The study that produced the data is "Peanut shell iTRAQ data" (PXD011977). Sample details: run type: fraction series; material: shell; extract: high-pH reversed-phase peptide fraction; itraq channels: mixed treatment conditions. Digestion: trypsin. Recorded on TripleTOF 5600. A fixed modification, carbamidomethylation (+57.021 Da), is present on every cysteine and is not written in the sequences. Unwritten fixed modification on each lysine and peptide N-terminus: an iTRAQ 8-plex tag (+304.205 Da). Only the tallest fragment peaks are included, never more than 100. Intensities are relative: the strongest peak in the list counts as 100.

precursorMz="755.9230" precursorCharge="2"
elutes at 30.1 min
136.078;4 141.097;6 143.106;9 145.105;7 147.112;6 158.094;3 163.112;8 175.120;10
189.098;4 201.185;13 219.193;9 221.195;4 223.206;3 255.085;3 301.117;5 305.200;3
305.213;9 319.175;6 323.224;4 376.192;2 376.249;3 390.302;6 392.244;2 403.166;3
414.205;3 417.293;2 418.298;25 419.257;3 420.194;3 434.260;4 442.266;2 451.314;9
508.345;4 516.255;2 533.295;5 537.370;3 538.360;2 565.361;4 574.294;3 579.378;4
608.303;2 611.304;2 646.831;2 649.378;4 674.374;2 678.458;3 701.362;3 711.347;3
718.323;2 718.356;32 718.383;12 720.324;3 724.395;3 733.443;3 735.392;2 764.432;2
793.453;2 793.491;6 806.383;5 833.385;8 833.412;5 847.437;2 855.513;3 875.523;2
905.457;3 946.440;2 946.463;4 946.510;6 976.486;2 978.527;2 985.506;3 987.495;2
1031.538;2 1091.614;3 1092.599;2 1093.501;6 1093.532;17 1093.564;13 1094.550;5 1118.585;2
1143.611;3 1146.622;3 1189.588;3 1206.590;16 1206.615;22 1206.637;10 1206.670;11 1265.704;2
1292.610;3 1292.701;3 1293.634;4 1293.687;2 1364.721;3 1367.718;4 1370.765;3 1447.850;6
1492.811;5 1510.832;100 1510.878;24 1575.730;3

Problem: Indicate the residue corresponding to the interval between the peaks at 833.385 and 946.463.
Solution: The two peaks differ by 113.078; this matches leucine or isoleucine (L/I), residue mass 113.084.

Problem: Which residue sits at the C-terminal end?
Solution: That is arginine (R).

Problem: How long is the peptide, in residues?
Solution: 10 residues long.

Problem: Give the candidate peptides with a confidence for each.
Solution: IFIDGQLMNR [99%]

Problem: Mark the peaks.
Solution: 158.094 (y1-NH3), 175.120 (y1), 390.302 (a1), 403.166 (y3-NH3), 418.298 (b1), 420.194 (y3), 516.255 (y4-NH3), 533.295 (y4), 537.370 (a2), 565.361 (b2), 678.458 (b3), 718.356 (y6), 793.491 (b4), 833.385 (y7), 946.463 (y8), 1091.614 (b7), 1093.532 (y9), 1510.832 (prec)

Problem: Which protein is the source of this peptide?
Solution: phosphoribosylformylglycinamidine synthase (Ahy_A08g040231, A0A445BYL8), residues 365 to 374; number of other genes with the same peptide: 1.

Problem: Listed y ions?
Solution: y1, y3, y4, y6, y7, y8 and y9.